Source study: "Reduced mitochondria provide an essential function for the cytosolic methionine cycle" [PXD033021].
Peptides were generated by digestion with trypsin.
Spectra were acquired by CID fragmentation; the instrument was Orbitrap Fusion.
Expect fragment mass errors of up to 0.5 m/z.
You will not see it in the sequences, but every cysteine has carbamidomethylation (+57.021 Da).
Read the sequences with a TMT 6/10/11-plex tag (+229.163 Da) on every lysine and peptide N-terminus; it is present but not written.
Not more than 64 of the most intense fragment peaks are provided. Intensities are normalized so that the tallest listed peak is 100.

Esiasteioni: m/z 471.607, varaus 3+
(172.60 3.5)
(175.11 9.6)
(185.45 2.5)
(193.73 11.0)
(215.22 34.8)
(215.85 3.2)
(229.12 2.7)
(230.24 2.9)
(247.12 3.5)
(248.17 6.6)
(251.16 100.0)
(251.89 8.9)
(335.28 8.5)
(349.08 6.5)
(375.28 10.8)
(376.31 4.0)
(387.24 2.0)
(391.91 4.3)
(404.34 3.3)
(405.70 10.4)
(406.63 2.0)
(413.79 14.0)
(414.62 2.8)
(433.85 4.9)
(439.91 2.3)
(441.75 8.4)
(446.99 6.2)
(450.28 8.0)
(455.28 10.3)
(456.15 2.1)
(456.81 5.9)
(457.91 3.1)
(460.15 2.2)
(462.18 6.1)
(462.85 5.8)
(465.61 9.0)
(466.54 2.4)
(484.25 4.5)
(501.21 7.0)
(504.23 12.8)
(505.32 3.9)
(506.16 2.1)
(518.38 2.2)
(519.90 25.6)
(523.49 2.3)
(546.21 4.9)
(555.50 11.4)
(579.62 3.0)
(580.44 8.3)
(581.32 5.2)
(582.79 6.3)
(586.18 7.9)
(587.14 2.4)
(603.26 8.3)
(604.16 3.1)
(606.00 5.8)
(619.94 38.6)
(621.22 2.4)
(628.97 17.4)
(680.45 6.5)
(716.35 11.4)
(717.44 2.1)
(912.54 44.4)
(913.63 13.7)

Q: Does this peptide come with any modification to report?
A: Modifications to report: none.

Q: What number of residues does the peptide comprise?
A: Residue count: 10.

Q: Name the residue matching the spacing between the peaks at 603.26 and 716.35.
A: Here the gap is 113.09, a match for leucine or isoleucine (L/I) with its residue mass of 113.08.

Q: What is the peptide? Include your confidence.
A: RDPVLVEAER - near certain, 99%

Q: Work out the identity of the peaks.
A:
| m/z | ion |
|---|---|
| 175.11 | y1 |
| 375.28 | y3 |
| 504.23 | y4 |
| 603.26 | y5 |
| 716.35 | y6 |
| 912.54 | y8 |
| 456.81 | y8 2+ |
| 193.73 | b1 2+ |
| 501.21 | b2 |
| 251.16 | b2 2+ |
| 405.70 | b5 2+ |
| 455.28 | b6 2+ |
| 519.90 | b7 2+ |
| 555.50 | b8 2+ |
| 619.94 | b9 2+ |
| 484.25 | b2-NH3 |
| 465.61 | prec-H2O 3+ |
| 505.32 | y4 isotope |
| 604.16 | y5 isotope |
| 717.44 | y6 isotope |
| 913.63 | y8 isotope |